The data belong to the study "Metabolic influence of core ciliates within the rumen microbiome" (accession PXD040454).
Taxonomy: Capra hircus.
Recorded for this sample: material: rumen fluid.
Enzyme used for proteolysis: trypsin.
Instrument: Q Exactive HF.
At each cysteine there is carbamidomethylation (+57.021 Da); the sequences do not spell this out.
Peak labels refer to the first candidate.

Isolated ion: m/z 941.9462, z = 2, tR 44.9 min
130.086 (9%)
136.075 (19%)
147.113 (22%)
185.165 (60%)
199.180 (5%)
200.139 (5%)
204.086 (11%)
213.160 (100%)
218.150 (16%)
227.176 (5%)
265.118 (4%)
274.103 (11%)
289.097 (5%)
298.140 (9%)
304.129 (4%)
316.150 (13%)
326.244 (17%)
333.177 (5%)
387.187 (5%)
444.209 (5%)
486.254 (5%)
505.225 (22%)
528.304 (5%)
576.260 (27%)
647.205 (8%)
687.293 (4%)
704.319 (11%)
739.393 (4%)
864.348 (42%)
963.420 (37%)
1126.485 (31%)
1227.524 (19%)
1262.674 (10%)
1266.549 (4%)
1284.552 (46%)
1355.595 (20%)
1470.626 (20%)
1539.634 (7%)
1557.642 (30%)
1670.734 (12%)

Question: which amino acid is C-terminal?
Lysine, symbol K.

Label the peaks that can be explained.
130.086,y1-NH3+
136.075,Y immonium
147.113,y1+
185.165,a2+
199.180,internal LL-CO
200.139,y2-H2O+
213.160,b2+
218.150,y2+
227.176,internal LL
265.118,internal TY
274.103,internal SDA
289.097,internal CQ
316.150,y3-NH3+
326.244,b3+
333.177,y3+
387.187,internal LSDA
505.225,y5+
528.304,b5+
576.260,y6+
687.293,y7-NH3+
704.319,y7+
739.393,b8-H2O+
864.348,y8+
963.420,y9+
1126.485,y10+
1227.524,y11+
1266.549,y12-H2O+
1284.552,y12+
1355.595,y13+
1470.626,y14+
1539.634,y15-H2O+
1557.642,y15+
1670.734,y16+

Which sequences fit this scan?
VLLSDAGTYVCQAGDDAK (0.99)